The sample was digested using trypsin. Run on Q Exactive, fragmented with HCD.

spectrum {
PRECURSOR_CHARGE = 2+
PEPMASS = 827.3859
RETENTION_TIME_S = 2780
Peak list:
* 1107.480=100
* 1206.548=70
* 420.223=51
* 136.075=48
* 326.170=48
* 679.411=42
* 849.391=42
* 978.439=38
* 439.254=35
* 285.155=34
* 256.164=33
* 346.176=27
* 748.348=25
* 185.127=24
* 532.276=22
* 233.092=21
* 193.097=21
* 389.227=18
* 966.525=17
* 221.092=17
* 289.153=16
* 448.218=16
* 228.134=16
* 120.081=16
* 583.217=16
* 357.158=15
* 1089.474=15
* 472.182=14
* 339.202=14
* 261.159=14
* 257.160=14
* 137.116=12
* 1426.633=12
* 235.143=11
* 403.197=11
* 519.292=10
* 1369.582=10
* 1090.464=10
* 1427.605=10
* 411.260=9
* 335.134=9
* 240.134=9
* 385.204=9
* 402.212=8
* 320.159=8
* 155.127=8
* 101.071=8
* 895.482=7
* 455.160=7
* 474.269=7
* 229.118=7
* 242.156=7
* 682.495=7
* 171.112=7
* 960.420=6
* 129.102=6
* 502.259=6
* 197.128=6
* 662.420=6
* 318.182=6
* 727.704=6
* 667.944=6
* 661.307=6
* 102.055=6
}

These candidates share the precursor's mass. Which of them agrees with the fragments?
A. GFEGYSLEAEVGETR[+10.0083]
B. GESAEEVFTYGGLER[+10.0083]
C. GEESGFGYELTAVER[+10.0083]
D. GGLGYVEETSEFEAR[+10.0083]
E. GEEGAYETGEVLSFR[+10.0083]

The answer is D.

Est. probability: 99%
Peak assignments: 185.127: y1; 256.164: y2; 385.204: y3; 532.276: y4; 748.348: y6; 849.391: y7; 978.439: y8; 1107.480: y9; 1206.548: y10; 1426.633: y12; 228.134: b3; 285.155: b4; 448.218: b5; 960.420: y8-H2O; 1089.474: y9-H2O; 1090.464: y9-NH3; 257.160: a4; 420.223: a5; 171.112: internal GL; 193.097: internal GY-CO; 221.092: internal GY; 229.118: internal VE; 320.159: internal GYV; 102.055: Imm-E; 120.081: Imm-F; 136.075: Imm-Y